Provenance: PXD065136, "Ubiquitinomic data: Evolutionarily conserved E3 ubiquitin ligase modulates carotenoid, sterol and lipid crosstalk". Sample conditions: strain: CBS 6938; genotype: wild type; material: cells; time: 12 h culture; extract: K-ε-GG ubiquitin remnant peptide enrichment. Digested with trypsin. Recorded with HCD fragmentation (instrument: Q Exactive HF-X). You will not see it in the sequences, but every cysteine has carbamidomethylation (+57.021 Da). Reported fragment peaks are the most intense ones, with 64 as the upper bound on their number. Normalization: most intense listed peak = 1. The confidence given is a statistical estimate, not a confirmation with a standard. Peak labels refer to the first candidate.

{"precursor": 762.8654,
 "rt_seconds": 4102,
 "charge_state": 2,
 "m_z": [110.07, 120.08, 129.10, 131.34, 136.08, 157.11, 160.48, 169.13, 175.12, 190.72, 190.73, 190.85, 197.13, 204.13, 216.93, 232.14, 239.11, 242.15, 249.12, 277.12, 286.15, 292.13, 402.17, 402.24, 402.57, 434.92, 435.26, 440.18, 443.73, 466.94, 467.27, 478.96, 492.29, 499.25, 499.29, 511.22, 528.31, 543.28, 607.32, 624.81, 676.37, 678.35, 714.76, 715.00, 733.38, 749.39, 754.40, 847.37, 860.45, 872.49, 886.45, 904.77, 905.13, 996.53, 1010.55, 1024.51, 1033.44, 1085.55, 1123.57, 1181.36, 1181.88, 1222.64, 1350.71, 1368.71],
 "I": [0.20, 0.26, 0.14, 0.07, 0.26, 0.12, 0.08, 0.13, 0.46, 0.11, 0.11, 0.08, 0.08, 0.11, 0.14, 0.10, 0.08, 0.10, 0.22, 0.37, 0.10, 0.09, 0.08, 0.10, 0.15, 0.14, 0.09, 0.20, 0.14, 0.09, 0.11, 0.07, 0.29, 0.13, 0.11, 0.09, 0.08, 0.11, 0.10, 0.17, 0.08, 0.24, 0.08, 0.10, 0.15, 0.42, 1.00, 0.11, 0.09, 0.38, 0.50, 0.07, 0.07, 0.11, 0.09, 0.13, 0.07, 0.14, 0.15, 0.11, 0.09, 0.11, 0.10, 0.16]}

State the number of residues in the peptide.
13 residues in total.

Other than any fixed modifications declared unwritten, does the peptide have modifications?
No modifications to list.

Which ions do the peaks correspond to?
* 175.12 = y1
* 232.14 = y2
* 492.29 = y4
* 607.32 = y5
* 678.35 = y6
* 749.39 = y7
* 886.45 = y8
* 443.73 = y8++
* 1085.55 = y10
* 543.28 = y10++
* 624.81 = y11++
* 277.12 = b2
* 440.18 = b3
* 511.22 = b4
* 847.37 = b7
* 1033.44 = b9
* 157.11 = y1-H2O
* 499.25 = y9-NH3++
* 249.12 = a2
* 110.07 = H immonium
* 120.08 = F immonium
* 136.08 = Y immonium

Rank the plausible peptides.
FEYAQHAADFIGR (prob. 99%)
Likely co-fragmented peptide: RMQVAFYQVVQR, 2+, precursor 762.91. Ions: b6 733.38, y8 1010.55, b8 1024.51, b9 1123.57, b10 1222.64, b11 1350.71, y11 1368.71